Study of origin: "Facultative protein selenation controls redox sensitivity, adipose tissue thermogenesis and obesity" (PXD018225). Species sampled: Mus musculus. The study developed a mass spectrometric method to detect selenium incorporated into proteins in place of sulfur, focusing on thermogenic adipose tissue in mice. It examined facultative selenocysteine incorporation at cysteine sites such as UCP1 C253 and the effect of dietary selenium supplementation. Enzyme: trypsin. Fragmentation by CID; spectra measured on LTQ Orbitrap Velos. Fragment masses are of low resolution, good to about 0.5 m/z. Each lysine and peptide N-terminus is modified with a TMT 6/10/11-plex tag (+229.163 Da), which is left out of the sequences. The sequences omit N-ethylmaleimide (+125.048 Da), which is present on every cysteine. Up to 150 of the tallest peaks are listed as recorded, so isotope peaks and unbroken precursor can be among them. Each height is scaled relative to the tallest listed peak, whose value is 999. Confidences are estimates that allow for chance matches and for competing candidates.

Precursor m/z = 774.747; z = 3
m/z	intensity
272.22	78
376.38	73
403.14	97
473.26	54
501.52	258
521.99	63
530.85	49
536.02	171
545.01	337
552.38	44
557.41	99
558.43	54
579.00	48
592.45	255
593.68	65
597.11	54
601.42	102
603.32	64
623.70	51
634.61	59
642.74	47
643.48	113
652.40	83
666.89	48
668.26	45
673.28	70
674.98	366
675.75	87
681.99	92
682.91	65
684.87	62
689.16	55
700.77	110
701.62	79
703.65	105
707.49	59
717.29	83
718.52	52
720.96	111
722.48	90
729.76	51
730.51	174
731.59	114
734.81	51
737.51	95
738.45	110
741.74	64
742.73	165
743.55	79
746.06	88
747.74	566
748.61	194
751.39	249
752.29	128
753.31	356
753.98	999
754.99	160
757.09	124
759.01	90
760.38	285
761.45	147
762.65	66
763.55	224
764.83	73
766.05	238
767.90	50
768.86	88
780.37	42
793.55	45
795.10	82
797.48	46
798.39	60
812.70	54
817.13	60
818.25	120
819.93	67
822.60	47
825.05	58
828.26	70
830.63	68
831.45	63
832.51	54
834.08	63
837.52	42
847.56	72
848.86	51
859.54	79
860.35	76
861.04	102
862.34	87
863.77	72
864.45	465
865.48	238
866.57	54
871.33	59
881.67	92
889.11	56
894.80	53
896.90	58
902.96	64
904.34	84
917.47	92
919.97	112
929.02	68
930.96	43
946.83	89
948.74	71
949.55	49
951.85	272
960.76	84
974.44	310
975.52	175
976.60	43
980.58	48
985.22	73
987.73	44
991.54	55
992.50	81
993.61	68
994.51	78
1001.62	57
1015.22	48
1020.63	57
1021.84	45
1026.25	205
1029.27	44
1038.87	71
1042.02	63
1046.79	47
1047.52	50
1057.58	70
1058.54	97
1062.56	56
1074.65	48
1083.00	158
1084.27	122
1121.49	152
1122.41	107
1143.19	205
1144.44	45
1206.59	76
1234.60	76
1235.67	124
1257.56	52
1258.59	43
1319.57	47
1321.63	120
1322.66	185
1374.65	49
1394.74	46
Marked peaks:
864.45	b6+
674.98	b10++
545.01	b8++
974.44	y9+
501.52	b7++
592.45	b9-H2O++
751.39	b5+
865.48	b6+ iso1
1026.25	b17++
975.52	y9+ iso1
1121.49	y10+
752.29	b5+ iso1
1321.63	y12+
1122.41	y10+ iso1
703.65	b11++
601.42	b9++
403.14	y3+
917.47	y8+ or y16++
768.86	p-H2O+++
904.34	b15++
960.76	b16++
652.40	b4+
717.29	y6+
272.22	y2+
1234.60	y11+
603.32	y5+
1001.62	b7+
Match: TTGYVIHSLM[Oxidation]GSINSIMPR, 99%
PTMs: oxidation on M10; Molecular formula: C98[13C]4H169N26[15N]O30S2; Bonds covered: 13 of 18; Source protein: Very-long-chain 3-oxoacyl-CoA reductase (Hsd17b12, O70503); Taxon: Mus musculus; Observed mass: 2321.219 Da; Order not shown by the fragments: T1-Y4, S12-I13, P18-R19